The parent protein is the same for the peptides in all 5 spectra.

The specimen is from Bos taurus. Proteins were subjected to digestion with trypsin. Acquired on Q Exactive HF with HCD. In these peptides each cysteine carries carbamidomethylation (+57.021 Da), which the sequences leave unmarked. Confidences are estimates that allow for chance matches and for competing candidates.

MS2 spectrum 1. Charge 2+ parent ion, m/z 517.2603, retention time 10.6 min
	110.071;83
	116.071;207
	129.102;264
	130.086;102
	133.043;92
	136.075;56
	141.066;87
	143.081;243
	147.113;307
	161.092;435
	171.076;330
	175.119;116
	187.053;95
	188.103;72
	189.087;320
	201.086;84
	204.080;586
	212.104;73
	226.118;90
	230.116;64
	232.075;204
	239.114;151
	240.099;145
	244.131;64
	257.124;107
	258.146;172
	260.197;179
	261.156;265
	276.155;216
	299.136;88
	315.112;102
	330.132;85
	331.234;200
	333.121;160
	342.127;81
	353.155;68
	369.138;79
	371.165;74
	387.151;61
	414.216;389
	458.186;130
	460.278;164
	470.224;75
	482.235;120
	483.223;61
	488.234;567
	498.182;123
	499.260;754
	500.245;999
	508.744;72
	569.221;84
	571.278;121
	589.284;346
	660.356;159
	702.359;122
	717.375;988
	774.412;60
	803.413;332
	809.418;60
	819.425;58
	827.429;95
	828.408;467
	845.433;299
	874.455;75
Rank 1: STQGAEEALK
Conf.: 99%
Annotated peaks: y1 = 147.113, y2 = 260.197, y3 = 331.234, y4 = 460.278, y6 = 660.356, y7 = 717.375, y8 = 845.433, b2 = 189.087, y1-H2O = 129.102, y1-NH3 = 130.086, y8-H2O = 827.429, y8-NH3 = 828.408, y8-H2O^2+ = 414.216, b2-H2O = 171.076, b3-H2O = 299.136, a2 = 161.092, prec-NH3^2+ = 508.744, internal QGA = 257.124, internal AEE = 330.132, internal GAEE = 387.151

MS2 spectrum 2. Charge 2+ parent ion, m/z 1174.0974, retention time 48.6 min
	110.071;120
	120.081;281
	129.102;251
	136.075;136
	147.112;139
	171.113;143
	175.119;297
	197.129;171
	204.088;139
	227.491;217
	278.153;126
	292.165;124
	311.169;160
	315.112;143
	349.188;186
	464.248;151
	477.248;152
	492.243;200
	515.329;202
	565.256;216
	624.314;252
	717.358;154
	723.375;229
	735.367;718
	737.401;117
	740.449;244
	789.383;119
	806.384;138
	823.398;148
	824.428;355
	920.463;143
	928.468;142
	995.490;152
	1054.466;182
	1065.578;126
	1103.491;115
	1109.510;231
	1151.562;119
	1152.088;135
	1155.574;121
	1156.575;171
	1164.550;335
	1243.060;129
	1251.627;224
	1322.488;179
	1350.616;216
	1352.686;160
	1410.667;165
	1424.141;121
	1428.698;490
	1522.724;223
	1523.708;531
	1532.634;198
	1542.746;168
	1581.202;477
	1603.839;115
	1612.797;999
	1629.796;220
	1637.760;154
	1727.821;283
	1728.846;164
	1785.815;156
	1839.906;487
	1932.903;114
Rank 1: AVTGYKDPYTGEQISLFQAMK
Conf.: 90%
Annotated peaks: y1 = 147.112, y2 = 278.153, y3 = 349.188, y4 = 477.248, y5 = 624.314, y6 = 737.401, y7 = 824.428, y9 = 1065.578, y11 = 1251.627, y12 = 1352.686, y14 = 1612.797, y15 = 1727.821, y16^2+ = 928.468, b2 = 171.113, b5 = 492.243, b7 = 735.367, b9 = 995.490, b13 = 1410.667, b14 = 1523.708, y1-H2O = 129.102, b4-H2O = 311.169, b7-H2O = 717.358, a5 = 464.248, internal YK = 292.165, immonium F = 120.081, immonium Y = 136.075

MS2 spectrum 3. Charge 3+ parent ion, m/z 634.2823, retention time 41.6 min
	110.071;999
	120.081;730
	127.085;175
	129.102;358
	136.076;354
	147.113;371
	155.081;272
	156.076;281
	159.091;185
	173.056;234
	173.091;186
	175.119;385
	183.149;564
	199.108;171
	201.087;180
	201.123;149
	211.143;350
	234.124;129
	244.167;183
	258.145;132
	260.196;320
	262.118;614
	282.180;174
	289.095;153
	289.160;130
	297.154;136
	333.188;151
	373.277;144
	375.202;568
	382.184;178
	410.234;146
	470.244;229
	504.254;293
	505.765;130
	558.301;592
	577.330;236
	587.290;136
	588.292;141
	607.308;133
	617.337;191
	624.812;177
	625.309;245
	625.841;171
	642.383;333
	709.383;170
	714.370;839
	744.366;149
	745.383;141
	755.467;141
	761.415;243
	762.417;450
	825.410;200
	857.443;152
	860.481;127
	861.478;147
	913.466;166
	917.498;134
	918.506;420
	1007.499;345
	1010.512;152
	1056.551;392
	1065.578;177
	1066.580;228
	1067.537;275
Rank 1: GDECQMLGPAQPFHWK
Conf.: 99%
Annotated peaks: y1 = 147.113, y2 = 333.188, y3 = 470.244, y5 = 714.370, y7 = 913.466, y8 = 1010.512, y8^2+ = 505.765, y9 = 1067.537, b2 = 173.056, y1-H2O = 129.102, y6-NH3 = 825.410, internal PAQ = 297.154, internal PFH = 382.184, immonium H = 110.071, immonium F = 120.081, immonium W = 159.091

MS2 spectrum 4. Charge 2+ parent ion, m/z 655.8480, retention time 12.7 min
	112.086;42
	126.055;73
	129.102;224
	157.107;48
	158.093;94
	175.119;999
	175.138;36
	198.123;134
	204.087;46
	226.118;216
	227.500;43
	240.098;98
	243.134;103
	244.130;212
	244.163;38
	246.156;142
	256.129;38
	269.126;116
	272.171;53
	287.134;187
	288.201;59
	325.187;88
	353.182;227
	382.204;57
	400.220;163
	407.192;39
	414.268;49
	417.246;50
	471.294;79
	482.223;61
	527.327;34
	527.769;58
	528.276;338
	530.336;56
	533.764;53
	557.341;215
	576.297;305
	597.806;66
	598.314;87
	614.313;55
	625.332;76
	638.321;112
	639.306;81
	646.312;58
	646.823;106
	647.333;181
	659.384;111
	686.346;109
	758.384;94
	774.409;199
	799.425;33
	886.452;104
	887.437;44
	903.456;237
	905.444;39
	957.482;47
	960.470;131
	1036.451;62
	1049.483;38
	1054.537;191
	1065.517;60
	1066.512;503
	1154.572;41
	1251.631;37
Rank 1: RLTAEDLHEAR
Conf.: 95%
Annotated peaks: y1 = 175.119, y2 = 246.156, y5 = 625.332, y10 = 1154.572, b6 = 686.346, b7 = 799.425, b7^2+ = 400.220, b9 = 1065.517, y1-H2O = 157.107, y1-NH3 = 158.093, prec-NH3^2+ = 647.333, immonium R-NH3 = 112.086

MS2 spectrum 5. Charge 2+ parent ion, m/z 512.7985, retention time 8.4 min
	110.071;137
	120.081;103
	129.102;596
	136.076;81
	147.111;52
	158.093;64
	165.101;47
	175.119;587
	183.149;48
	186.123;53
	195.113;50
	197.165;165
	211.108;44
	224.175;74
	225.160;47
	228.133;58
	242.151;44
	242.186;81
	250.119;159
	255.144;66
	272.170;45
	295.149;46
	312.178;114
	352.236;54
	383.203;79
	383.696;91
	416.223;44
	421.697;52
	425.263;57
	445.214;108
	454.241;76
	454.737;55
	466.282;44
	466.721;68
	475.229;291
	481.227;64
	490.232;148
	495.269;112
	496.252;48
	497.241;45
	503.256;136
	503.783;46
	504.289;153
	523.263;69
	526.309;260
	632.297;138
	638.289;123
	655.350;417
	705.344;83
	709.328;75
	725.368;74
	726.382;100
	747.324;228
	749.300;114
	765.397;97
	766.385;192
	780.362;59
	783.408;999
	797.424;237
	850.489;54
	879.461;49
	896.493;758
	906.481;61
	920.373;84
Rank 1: KLQETLHR
Conf.: 99%
Annotated peaks: y1 = 175.119, y2 = 312.178, y3 = 425.263, y4 = 526.309, y5 = 655.350, y6 = 783.408, y7 = 896.493, b2 = 242.186, y1-NH3 = 158.093, y2-NH3 = 295.149, y4-NH3^2+ = 255.144, y6-H2O = 765.397, y6-NH3 = 766.385, y6-H2O^2+ = 383.203, y6-NH3^2+ = 383.696, y7-NH3 = 879.461, b2-H2O = 224.175, b2-NH3 = 225.160, b3-H2O = 352.236, prec-NH3^2+ = 504.289, internal LQ = 242.151, immonium H = 110.071
Apparently also in the isolation window: NYDESGSPR, 2+, precursor 512.72. Ions: y2 = 272.170, y4 = 416.223, y5 = 503.256, y6 = 632.297, y7 = 747.324

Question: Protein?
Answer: Plectin (PLEC, A0A3Q1MRS3).